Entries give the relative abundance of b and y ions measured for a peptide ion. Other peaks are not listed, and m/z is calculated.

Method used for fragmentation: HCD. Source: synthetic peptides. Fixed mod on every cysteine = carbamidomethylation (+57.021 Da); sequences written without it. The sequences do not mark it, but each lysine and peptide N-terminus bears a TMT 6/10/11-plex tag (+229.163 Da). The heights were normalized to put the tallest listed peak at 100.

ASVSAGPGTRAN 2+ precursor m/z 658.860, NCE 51
133.061;14 "y1"
204.098;6 "y2"
301.207;79 "b1"
308.164;2 "y6^2+"
360.199;7 "y3"
388.239;100 "b2"
461.247;4 "y4"
487.308;53 "b3"
518.268;2 "y5"
574.340;82 "b4"
615.321;5 "y6"
645.377;36 "b5"
672.342;6 "y7"
702.398;63 "b6"
743.379;5 "y8"
830.411;5 "y9"
856.473;7 "b8"
929.480;4 "y10"
957.520;3 "b9"
1016.512;2 "y11"

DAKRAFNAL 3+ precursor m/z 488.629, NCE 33
132.102;41 "y1"
203.139;31 "y2"
317.182;5 "y3"
345.197;64 "b1"
387.250;25 "b3^2+"
465.300;16 "b4^2+"
500.819;3 "b5^2+"
524.827;5 "y7^2+"
560.345;100 "y8^2+"
574.353;11 "b6^2+"
631.375;19 "b7^2+"
666.893;9 "b8^2+"

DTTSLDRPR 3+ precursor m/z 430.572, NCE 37
175.119;100 "y1"
214.640;74 "y3^2+"
272.172;69 "y2"
328.696;7 "y5^2+"
345.197;56 "b1"
372.212;9 "y6^2+"
422.735;9 "y7^2+"
428.273;24 "y3"
446.245;67 "b2"
473.259;63 "y8^2+"
509.772;10 "b7^2+"
543.300;14 "y4"
547.292;55 "b3"
558.298;15 "b8^2+"
634.325;69 "b4"
656.384;6 "y5"
743.416;11 "y6"
747.409;10 "b5"
844.464;5 "y7"
862.436;33 "b6"
945.511;5 "y8"

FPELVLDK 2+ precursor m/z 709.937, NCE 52
376.276;100 "y1"
377.239;97 "b1"
473.295;2 "y6^2+"
474.291;11 "b2"
491.303;25 "y2"
603.334;52 "b3"
604.387;21 "y3"
703.455;6 "y4"
716.418;13 "b4"
815.486;2 "b5"
816.539;3 "y5"
945.582;1 "y6"
1042.635;1 "y7"